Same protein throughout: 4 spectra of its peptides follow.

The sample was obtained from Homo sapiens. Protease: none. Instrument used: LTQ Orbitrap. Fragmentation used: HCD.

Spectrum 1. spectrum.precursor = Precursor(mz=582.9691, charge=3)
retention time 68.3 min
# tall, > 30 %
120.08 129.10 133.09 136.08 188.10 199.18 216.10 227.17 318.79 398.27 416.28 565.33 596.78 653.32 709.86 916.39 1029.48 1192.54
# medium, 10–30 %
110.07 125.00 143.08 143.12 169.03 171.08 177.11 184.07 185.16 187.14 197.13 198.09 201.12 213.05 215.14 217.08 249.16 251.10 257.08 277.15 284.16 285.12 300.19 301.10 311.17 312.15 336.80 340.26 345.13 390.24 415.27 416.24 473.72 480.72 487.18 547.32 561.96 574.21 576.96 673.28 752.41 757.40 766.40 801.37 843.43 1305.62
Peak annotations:
ion	m/z
y4	487.18
y5	574.21
y6	673.28
y7	801.37
y8	916.39
y9	1029.48
y10	1192.54
y10++	596.78
y11	1305.62
y11++	653.32
y12++	709.86
y13++	766.40
b2	216.10
y13-H2O++	757.40
b2-H2O	198.09
b3-H2O	311.17
b3-NH3	312.15
a2	188.10
precursor-H2O+++	576.96
int LII	340.26
int IIY	390.24
imm(H)	110.07
imm(Y)	136.08
Proposed peptides:
1. NTLIIYLDKVSHSED (prob. 99%)

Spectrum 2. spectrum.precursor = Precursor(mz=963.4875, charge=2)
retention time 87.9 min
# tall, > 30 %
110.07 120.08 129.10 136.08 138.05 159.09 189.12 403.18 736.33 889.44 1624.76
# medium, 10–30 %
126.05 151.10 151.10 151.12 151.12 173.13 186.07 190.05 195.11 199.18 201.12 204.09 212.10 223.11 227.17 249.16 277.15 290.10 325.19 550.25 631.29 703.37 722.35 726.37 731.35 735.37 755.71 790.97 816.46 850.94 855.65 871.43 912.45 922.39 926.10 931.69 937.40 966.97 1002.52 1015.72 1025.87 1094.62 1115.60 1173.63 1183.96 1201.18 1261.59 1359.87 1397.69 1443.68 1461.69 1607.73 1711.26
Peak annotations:
ion	m/z
y2	189.12
b2	201.12
b4	403.18
b5	550.25
b6	736.33
b8	922.39
b11	1261.59
b11++	631.29
b13	1461.69
b13++	731.35
b14	1624.76
y10-H2O	1115.60
b13-H2O	1443.68
b13-H2O++	722.35
b14-NH3	1607.73
a2	173.13
int SSD	290.10
int PNL	325.19
imm(F)	120.08
imm(Y)	136.08
imm(W)	159.09
Proposed peptides:
1. LSSDFWGEKPNLSYIIG (prob. 99%)

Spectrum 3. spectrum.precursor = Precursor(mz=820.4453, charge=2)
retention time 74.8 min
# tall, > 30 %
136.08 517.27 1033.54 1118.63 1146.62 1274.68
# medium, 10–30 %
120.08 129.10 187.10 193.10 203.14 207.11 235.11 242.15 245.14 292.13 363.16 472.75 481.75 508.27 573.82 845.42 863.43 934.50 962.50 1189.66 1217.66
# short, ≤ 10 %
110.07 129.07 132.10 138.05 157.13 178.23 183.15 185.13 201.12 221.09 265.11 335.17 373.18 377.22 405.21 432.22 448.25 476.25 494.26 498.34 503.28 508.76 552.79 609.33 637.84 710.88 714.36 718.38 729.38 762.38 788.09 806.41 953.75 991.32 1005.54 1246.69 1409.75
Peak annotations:
ion	m/z
y1	132.10
y2	203.14
y5	494.26
b6	762.38
b7	863.43
b7++	432.22
b8	962.50
b8++	481.75
b9	1033.54
b9++	517.27
b10	1146.62
b10++	573.82
b11	1217.66
b11++	609.33
b12	1274.68
b12++	637.84
y2-H2O	185.13
y4-H2O	405.21
b7-H2O	845.42
b8-H2O++	472.75
b9-H2O++	508.27
b9-NH3++	508.76
a8	934.50
a9	1005.54
a10	1118.63
a11	1189.66
a12	1246.69
int AG	129.07
int GY-CO	193.10
int TV	201.12
int YA-CO	207.11
int GY	221.09
int YA	235.11
int LQ	242.15
int AGY	292.13
int AGYA	363.16
imm(Y)	136.08
Proposed peptides:
1. NLQRSYTVAIAGYAL (prob. 99%)

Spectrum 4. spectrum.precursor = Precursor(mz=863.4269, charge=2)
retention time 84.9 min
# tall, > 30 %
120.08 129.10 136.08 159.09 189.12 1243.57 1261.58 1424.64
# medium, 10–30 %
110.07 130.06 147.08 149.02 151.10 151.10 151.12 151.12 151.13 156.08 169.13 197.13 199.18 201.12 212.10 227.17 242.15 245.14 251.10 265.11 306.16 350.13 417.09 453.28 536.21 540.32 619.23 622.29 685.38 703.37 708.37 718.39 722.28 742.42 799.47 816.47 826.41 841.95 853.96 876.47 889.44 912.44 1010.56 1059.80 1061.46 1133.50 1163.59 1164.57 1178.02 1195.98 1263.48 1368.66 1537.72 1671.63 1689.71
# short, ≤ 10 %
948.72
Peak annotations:
ion	m/z
y2	189.12
y8	876.47
b3	350.13
b4	536.21
b6	722.28
b9	1061.46
b11	1261.58
b12	1424.64
b13	1537.72
b11-H2O	1243.57
b11-H2O++	622.29
int II-CO	199.18
int LS	201.12
int PN	212.10
int II	227.17
int SY	251.10
int KPNL	453.28
imm(F)	120.08
imm(Y)	136.08
imm(W)	159.09
Proposed peptides:
1. SDFWGEKPNLSYIIG (prob. 99%)

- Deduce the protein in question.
  Complement C3 (C3, P01024).